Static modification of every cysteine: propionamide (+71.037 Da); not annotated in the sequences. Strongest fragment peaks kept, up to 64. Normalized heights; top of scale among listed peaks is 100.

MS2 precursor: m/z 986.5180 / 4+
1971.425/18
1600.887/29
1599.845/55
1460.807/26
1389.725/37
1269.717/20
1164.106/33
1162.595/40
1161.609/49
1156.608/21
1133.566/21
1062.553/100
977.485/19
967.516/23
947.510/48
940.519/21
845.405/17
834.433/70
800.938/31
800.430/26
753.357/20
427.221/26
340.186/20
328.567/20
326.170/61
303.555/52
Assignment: YIQSQYGASVSAKPELPLFYTPIDLVDISVEMAGLK (about even, 60%)
Explained peaks: 834.43: y8, 947.51: y9, 1062.55: y10, 1161.61: y11, 1389.73: y13, 1599.85: y15, 800.43: y15²⁺, 1164.11: b21-NH3²⁺, 326.17: int(PID), 340.19: int(PEL), 800.94: y15²⁺+i

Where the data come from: Organism of origin: Bos taurus. Recorded for this sample: strain: German Holstein; material: kidney cortex and medulla; medium: total mixed ration, 15% crude protein. Cleavage enzyme: trypsin. Instrument = Q Exactive HF.